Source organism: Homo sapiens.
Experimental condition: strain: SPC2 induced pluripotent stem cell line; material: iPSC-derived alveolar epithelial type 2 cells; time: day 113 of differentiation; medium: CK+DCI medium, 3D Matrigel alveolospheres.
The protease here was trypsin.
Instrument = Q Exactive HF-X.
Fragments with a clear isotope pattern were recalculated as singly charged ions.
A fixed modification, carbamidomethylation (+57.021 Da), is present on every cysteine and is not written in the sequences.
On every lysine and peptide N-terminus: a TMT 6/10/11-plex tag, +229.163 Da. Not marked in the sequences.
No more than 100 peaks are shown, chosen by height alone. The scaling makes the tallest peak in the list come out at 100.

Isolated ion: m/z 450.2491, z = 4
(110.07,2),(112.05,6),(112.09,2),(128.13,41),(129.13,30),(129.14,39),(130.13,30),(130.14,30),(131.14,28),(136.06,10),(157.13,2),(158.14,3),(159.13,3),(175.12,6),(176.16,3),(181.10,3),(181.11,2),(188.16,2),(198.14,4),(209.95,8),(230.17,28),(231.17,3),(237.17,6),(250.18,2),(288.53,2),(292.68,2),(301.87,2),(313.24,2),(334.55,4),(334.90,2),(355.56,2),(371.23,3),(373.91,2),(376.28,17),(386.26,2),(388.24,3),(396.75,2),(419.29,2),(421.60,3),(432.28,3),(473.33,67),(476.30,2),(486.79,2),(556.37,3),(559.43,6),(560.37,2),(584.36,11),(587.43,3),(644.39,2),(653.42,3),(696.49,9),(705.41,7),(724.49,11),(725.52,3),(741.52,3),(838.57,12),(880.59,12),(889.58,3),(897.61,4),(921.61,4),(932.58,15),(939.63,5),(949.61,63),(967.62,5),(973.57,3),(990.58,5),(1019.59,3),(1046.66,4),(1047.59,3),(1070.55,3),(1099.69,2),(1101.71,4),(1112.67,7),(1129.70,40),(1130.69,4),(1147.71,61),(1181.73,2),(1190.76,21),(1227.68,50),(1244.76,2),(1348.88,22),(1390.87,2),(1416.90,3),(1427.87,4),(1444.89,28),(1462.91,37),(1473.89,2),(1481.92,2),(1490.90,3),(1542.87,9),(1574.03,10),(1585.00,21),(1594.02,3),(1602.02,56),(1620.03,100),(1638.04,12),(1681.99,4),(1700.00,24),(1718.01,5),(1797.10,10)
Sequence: KHRS[+79.9663]PT[+79.9663]PK (99%)
Mods: phosphorylation on S4 and phosphorylation on T6; Theoretical neutral mass: 1796.9672 Da; Mass error: +0.0 ppm; Intensity explained: 42%; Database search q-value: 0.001; Protein match: Serine/arginine repetitive matrix protein 2 (SRRM2, Q9UQ35); Location: 228-235; Species: Homo sapiens
Assigned peaks: 376.28 (y1); 473.33 (y2); 237.17 (y2²⁺); 587.43 (b1); 724.49 (b2); 880.59 (b3); 1047.59 (b4); 556.37 (y3-H3PO4); 653.42 (y4-H3PO4); 432.28 (b3-NH3²⁺); 949.61 (b4-H3PO4); 1046.66 (b5-H3PO4); 1227.68 (b6-H3PO4); 559.43 (a1); 696.49 (a2); 1019.59 (a4); 110.07 (immonium H); 112.09 (immonium R-NH3); 230.17 (cleaved tag); 128.13 (tag reporter); 129.13 (tag reporter); 129.14 (tag reporter); 130.13 (tag reporter); 130.14 (tag reporter); 131.14 (tag reporter); 231.17 (cleaved tag M+1)